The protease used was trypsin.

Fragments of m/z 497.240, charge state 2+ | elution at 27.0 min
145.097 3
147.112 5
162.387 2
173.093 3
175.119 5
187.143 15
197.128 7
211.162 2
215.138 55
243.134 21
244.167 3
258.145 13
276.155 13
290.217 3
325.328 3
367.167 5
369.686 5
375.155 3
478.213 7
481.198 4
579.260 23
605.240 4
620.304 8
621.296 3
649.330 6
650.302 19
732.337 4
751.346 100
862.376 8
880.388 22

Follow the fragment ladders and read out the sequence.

The precursor at m/z 497.240 with charge 2+ has a neutral mass of 992.465 Da.

y-ion ladder, read starting at the C-terminus, from H2O plus a proton (19.018):
y1 147.112: +128.094 = K
y2 276.155: +129.043 = E
y4 478.213: +202.058 = a mass that would fit A + M, or C + V, or D + S
y5 579.260: +101.047 = T
y6 650.302: +71.042 = A
y7 751.346: +101.044 = T
y8 880.388: +129.042 = E
Between the last y ion and the whole peptide (MH+): 113.08 = L/I

Putting the steps together: LETAT[202.058 Da]EK. This is not a full sequence. L is written for L/I.

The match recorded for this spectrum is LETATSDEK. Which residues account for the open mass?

202.058 Da is SD, whose residues add up to 202.059.
Total: 992.466 Da calculated, 992.465 Da from the precursor.

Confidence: near certain
Peaks accounted for: 147.112 [y1+], 276.155 [y2+], 478.213 [y4+], 579.260 [y5+], 650.302 [y6+], 751.346 [y7+], 880.388 [y8+], 243.134 [b2+], 258.145 [y2-H2O+], 367.167 [y7-H2O++], 862.376 [y8-H2O+], 215.138 [a2+], 145.097 [internal TA-CO], 173.093 [internal TA]